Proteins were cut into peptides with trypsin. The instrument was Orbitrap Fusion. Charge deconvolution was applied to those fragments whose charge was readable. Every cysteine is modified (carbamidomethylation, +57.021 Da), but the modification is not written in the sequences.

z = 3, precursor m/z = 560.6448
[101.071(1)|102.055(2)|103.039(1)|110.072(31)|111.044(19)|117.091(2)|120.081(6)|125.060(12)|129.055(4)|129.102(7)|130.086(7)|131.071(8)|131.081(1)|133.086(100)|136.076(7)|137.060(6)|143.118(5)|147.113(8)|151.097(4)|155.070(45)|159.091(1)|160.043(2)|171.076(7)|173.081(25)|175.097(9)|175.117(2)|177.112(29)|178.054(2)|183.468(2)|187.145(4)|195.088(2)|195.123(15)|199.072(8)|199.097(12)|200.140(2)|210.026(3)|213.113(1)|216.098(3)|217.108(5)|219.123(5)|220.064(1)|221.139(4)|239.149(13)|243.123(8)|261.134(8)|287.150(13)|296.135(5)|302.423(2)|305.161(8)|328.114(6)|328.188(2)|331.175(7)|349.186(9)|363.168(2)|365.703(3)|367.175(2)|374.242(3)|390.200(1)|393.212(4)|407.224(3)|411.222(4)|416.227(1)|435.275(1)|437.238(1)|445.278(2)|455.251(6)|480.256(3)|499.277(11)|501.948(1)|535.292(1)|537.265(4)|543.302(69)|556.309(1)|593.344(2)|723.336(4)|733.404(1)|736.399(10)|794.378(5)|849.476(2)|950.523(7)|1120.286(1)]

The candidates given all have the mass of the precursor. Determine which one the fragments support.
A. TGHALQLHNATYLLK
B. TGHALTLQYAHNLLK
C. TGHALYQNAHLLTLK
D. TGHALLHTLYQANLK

D, that is, TGHALLHTLYQANLK. Matching b and y ions: 5 for A, 5 for B, 4 for C and 12 for D.

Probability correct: 0.99
Assignments: imm. Q at 101.071; imm. H at 110.072; y1-18 at 129.102; y1-17 at 130.086; a2 at 131.081; imm. Y at 136.076; y1 at 147.113; b3 at 296.135; b7(2+) at 365.703; b4 at 367.175; y3 at 374.242; b8-18(2+) at 407.224; b8(2+) at 416.227; y4 at 445.278; b5 at 480.256; y9-18(2+) at 535.292; y5-17 at 556.309; b6 at 593.344; y6 at 736.399; y7 at 849.476; y8 at 950.523